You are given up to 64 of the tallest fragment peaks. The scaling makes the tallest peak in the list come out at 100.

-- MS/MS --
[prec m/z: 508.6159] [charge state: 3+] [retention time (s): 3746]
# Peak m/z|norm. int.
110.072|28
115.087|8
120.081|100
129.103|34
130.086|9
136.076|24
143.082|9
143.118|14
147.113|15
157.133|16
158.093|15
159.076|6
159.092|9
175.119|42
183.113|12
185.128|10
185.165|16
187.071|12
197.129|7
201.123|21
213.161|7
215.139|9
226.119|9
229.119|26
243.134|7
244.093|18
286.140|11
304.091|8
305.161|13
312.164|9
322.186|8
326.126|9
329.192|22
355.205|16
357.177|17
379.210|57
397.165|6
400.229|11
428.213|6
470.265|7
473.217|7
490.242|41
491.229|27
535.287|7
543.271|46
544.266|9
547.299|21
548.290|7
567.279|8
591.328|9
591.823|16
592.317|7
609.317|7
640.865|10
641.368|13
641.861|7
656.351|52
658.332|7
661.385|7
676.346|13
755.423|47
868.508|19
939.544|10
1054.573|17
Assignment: IDAGLDAIVLGMHAK
Match confidence: 99%
Modified residues: none | Calculated mass: 1522.8177 Da | Matched intensity: 38% | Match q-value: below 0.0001 | Stretches of unproven order: I1-D2, A3-G4, G11-M12, H13-A14
Peak annotations: y1 147.11, y3 355.21, y5 543.27, y6 656.35, y7 755.42, y8 868.51, y9 939.54, y10 1054.57, b2 229.12, b4 357.18, b5 470.27, y1-H2O 129.10, y1-NH3 130.09, b6-H2O 567.28, a2 201.12, int(DAG) 244.09, int(GLD) 286.14, int(GMH) 326.13, int(GMHA) 397.17, Imm-H 110.07

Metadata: The sample was prepared from Maribacter sp. MAR_2009_72. Experimental condition: strain: MAR_2009_72 (DSM 29384); material: cells; medium: HaHa_100V with 0.3 g/L casamino acids; treatment: galactose; dose: 2 g/L; time: harvest at OD600 0.25. Protein digestion was performed with trypsin. Peptides were fragmented with HCD and the spectra were recorded on Q Exactive HF.